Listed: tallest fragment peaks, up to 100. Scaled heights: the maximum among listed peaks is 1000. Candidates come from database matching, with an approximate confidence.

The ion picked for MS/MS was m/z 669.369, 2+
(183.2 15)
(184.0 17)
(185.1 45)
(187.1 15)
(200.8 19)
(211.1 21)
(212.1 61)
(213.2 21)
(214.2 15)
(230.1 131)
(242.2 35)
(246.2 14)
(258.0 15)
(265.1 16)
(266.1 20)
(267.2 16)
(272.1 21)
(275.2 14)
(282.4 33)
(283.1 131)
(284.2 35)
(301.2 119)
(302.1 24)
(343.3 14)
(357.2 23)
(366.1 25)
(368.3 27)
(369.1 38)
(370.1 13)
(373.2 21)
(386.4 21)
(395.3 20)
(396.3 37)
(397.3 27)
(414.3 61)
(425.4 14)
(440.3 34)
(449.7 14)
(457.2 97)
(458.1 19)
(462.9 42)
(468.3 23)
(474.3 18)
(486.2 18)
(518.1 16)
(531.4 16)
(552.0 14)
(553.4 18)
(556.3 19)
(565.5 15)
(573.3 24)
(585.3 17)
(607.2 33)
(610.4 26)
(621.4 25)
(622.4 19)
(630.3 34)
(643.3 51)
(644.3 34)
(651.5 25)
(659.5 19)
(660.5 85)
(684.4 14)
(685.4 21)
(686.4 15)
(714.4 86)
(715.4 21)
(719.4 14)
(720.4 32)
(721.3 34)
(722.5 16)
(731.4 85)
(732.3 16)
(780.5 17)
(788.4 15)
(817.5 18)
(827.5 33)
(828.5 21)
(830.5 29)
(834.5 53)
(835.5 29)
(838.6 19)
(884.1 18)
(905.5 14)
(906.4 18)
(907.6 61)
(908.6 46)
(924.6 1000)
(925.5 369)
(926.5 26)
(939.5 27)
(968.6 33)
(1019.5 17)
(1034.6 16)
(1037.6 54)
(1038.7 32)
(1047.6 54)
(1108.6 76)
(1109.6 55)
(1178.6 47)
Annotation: 457.2 y4 | 643.3 y5 | 714.4 y6 | 827.5 y7 | 924.6 y8 | 462.9 y8++ | 1037.6 y9 | 1108.6 y10 | 230.1 b2 | 301.2 b3 | 272.1 y2-NH3 | 907.6 y8-NH3 | 212.1 b2-H2O | 283.1 b3-H2O | 396.3 b4-H2O | 660.5 parent-H2O++ | 458.1 y4 13C | 715.4 y6 13C | 828.5 y7 13C | 925.5 y8 13C | 1038.7 y9 13C | 1109.6 y10 13C
Possible peptides:
- QTAIPLAWPANR 0.99
Monoisotopic mass: 1336.7252 Da; Explained intensity: 58%; Bonds covered: 7 of 11; Precursor neutral mass: 1336.723 Da; Order not shown by the fragments: Q1-T2, P9-R12

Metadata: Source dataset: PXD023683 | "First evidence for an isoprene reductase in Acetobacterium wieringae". Sample conditions: organism: enrichment culture (Acetobacterium wieringae and Comamonas sp.); material: cells; medium: H2/bicarbonate minimal medium; treatment: isoprene; time: 10 days. Protein digestion was performed with trypsin. The instrument in this experiment was Orbitrap Fusion Lumos; ions were fragmented by HCD. Expect fragment mass errors of up to 0.5 m/z.